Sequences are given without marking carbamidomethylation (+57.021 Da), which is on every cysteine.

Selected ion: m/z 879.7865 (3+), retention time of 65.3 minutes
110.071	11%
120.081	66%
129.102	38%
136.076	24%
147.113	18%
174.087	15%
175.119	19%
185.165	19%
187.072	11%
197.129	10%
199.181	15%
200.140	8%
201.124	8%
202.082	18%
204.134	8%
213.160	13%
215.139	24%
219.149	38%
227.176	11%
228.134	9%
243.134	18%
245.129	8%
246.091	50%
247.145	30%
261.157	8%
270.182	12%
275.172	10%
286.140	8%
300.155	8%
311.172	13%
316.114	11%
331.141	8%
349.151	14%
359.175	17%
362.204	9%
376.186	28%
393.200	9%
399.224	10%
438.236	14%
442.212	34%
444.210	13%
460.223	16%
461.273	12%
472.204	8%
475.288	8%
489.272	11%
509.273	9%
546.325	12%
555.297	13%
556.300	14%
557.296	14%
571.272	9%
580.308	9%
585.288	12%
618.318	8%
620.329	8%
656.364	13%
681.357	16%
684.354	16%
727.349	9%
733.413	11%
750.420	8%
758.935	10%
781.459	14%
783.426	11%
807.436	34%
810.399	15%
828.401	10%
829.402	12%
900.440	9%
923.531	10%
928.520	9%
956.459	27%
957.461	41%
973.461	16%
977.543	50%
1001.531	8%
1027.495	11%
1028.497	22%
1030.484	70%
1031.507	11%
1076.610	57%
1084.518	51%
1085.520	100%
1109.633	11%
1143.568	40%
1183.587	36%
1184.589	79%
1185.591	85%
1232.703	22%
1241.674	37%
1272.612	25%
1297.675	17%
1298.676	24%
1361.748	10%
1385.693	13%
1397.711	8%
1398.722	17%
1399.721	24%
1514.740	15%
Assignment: NSFTSVM[+15.9949]IDGSKLPLEENIALTNK
Probability correct: 90%
Precursor error: +0.4 ppm
Share of listed intensity explained: 14%
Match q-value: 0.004
Precursor neutral mass: 2636.338 Da
Stretches of unproven order: N1-S2, T4-V6, M7-L13, P14-I19
Peak labels:
* 120.081 = F immonium
* 129.102 = y1-H2O
* 1241.674 = y11
* 147.113 = y1
* 202.082 = b2
* 174.087 = a2
* 349.151 = b3
* 546.325 = y5
* 733.413 = y13-NH3^2
* 362.204 = y3
* 1001.531 = y18^2
* 261.157 = y2
* 475.288 = y4
* 331.141 = b3-H2O
Likely also present: ILAEEGAVVAGGLAAYAGK, 2+, precursor 880.48. Ions: y2 204.134, b2 227.176, y3 275.172, y4 438.236, y5 509.273, b5 556.300, y6 580.308, b7 684.354, y8 750.420, b8 783.426, y9 807.436, y11 977.543, y12 1076.610

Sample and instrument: Protein cleavage by trypsin. Acquisition: HCD on Orbitrap Exploris 480.